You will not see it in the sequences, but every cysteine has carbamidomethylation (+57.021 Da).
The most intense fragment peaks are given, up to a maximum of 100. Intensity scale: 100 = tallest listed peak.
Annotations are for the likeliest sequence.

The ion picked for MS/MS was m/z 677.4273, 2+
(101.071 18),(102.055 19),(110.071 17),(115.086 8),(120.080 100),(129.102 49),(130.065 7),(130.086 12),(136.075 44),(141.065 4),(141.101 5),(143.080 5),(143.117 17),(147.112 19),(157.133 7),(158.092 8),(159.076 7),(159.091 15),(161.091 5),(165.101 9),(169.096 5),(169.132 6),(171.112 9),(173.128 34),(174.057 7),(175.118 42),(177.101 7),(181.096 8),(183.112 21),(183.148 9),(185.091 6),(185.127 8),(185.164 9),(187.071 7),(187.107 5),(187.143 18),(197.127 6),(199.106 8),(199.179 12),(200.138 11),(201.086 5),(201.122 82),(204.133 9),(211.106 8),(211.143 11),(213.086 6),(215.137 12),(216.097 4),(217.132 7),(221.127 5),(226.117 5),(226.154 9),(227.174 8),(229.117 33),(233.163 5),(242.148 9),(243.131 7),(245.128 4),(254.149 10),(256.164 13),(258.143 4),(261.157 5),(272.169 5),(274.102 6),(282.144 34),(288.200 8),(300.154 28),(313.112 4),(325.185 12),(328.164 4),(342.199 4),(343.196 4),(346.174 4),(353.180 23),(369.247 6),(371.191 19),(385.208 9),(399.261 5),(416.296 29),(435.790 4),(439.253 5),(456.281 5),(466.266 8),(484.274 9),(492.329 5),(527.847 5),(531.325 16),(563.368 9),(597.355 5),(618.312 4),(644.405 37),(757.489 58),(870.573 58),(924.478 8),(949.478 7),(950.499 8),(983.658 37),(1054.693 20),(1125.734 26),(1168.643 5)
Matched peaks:
a1	102.055
internal-AA-CO	115.086
internal-AA	143.080
internal-VA-CO	143.117
internal-AL-CO	157.133
y1-NH3	158.092
internal-VA	171.112
y1	175.118
internal-AL	185.127
internal-LL-CO	199.179
a2	201.122
b2-H2O	211.106
internal-LL	227.174
b2	229.117
internal-VAA	242.148
internal-AAL	256.164
b3-H2O	282.144
y2	288.200
b3	300.154
internal-LID	342.199
a4	343.196
b4-H2O	353.180
internal-AALL	369.247
b4	371.191
y3	416.296
y7 2+	435.790
a5	456.281
b5-H2O	466.266
b5	484.274
y8 2+	492.329
y9 2+	527.847
y4	531.325
y10 2+	563.368
b6	597.355
y5	644.405
y6	757.489
y7	870.573
y8	983.658
y9	1054.693
y10	1125.734
Best match: EVAALLLIDKLR (high, 99%)
Mods: none
Chemical formula: C62H112N16O17
Calculated mass: 1352.8391 Da
Precursor error: +0.7 ppm
Matched intensity: 53%
Bond coverage: 10 of 11
Species: Phaeodactylum tricornutum
Neutral mass: 1352.840 Da
Order not fixed by the main ion series: E1-V2

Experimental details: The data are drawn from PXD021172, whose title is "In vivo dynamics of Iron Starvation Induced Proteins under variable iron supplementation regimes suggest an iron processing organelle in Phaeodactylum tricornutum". Species sampled: Phaeodactylum tricornutum. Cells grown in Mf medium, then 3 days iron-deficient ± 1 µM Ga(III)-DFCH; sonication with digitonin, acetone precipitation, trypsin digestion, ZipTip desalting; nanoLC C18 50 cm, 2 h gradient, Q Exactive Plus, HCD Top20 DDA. Digest: trypsin. For these measurements the instrument was Q Exactive Plus.